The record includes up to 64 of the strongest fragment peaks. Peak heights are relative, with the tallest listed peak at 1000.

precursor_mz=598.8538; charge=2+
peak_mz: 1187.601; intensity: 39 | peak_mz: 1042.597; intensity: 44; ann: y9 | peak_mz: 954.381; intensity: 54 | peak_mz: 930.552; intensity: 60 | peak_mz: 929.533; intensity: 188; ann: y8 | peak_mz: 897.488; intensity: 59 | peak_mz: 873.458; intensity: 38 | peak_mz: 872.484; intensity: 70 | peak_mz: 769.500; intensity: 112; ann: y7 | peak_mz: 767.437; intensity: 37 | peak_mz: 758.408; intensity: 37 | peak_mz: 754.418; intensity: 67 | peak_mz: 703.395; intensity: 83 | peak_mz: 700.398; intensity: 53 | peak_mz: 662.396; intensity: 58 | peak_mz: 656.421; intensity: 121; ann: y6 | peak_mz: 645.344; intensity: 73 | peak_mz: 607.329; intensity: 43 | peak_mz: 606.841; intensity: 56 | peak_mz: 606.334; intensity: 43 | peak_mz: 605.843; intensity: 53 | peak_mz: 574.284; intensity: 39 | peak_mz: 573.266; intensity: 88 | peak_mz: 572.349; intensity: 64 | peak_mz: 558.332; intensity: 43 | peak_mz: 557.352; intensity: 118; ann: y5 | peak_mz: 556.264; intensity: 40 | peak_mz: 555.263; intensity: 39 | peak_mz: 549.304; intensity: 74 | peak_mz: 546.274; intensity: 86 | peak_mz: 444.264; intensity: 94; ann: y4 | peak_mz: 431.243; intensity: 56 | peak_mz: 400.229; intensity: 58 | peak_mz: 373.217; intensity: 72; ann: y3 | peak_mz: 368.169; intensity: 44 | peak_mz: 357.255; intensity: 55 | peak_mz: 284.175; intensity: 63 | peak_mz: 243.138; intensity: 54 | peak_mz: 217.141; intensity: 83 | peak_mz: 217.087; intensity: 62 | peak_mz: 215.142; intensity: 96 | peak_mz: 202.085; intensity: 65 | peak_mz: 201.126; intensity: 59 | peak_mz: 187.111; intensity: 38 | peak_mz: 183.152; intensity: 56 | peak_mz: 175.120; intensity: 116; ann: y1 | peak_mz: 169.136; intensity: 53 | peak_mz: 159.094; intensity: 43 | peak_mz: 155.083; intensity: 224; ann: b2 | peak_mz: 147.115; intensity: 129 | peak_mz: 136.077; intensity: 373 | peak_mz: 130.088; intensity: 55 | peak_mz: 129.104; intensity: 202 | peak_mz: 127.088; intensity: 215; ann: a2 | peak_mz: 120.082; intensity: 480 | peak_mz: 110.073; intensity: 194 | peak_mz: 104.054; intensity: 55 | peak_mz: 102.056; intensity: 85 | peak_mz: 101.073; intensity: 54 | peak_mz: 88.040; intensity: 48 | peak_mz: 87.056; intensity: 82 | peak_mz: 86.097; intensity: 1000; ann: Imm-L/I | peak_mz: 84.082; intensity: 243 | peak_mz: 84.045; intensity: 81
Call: GPIC[Carbamidomethyl]LVLAPTR
Posterior probability: 99%
Could also be: nothing close
Theoretical neutral mass: 1195.6747 Da
Share of listed intensity explained: 35%
Backbone bonds with an ion: 8 of 10

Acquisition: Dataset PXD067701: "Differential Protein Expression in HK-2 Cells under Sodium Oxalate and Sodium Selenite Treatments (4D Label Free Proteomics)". The biological material was derived from Homo sapiens. Human proximal tubular HK-2 cells were exposed to sodium oxalate (with sodium selenite also studied) to investigate oxalate-induced injury and ferroptosis by label-free proteomics. These runs hold untreated HK-2 cells and sodium oxalate-treated cells, three replicates each. Sample conditions: strain: HK-2; material: cells. Enzyme used for proteolysis: trypsin. Spectra from Q Exactive, fragmentation method HCD.